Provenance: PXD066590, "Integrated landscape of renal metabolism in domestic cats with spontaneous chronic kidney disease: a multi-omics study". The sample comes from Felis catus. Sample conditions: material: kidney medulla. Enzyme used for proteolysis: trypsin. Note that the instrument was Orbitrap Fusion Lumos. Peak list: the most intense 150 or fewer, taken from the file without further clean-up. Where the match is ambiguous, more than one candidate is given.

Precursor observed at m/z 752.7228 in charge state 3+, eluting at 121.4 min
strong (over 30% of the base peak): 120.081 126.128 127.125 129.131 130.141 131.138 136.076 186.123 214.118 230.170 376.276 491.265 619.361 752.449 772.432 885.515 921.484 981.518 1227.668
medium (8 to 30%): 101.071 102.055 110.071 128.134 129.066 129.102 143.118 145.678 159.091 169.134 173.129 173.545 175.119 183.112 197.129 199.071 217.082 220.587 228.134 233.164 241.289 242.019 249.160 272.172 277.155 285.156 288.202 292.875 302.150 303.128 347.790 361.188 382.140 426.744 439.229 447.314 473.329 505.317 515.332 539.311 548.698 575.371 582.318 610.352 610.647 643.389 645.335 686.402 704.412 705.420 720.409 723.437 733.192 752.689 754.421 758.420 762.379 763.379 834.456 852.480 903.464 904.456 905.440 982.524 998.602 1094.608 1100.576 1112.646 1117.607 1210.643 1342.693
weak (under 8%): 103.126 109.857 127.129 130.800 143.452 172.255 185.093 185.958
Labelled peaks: 376.276 -> y1 +K[TMT6plex] | 505.317 -> y2 +E | 619.361 -> y3 +N | 720.409 -> y4 +T | 834.456 -> y5 +N | 921.484 -> y6 +S | 1117.607 -> y8 +PV | 214.118 -> b2 +NV | 361.188 -> b3 +F | 645.335 -> b6 +ING | 758.420 -> b7 +I | 904.456 -> y6-17 | 1100.576 -> y8-17 | 186.123 -> a2 | 285.156 -> int ING | 303.128 -> int SNT | 382.140 -> int MYS | 102.055 -> imm. E | 120.081 -> imm. F | 136.076 -> imm. Y | 230.170 -> cleaved tag | 126.128 -> reporter ion | 127.125 -> reporter ion | 127.129 -> reporter ion | 128.134 -> reporter ion | 129.131 -> reporter ion | 130.141 -> reporter ion | 131.138 -> reporter ion
Rank 1: NVFINGIMYSPVSNTNEK[TMT6plex], confident
Elemental formula: C97[13C]4H159N24[15N]O31S
Matched intensity: 46%
Backbone bonds with an ion: 11 of 17
Organism: Felis catus
Neutral mass: 2255.147 Da
Residues the ladder does not order: N1-V2, I4-G6, M8-S10, P11-V12